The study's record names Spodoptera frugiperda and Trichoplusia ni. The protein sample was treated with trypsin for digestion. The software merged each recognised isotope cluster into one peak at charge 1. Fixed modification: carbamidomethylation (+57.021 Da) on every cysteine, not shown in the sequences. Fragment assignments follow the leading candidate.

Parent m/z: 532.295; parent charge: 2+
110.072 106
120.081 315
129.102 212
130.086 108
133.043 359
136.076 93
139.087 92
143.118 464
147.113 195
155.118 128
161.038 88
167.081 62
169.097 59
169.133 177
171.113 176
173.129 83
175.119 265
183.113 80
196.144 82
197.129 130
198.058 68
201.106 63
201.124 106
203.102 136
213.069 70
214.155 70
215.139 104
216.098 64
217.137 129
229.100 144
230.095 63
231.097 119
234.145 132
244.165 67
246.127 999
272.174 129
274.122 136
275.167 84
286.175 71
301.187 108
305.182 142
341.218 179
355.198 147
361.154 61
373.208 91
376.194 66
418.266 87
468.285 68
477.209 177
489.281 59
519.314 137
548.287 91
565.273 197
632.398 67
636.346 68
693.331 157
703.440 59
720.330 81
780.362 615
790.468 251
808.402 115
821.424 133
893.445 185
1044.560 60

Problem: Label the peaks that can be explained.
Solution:
mz,ion
147.113,y1 +K
234.145,y2 +S
305.182,y3 +A
418.266,y4 +L
519.314,y5 +T
632.398,y6 +I
703.440,y7 +A
790.468,y8 +S
274.122,b2 +CL
361.154,b3 +S
129.102,y1-H2O
130.086,y1-NH3
133.043,a1
246.127,a2
286.175,int(AIT)
373.208,int(SAIT)

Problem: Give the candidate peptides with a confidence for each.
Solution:
* CLSAITLASK, 99%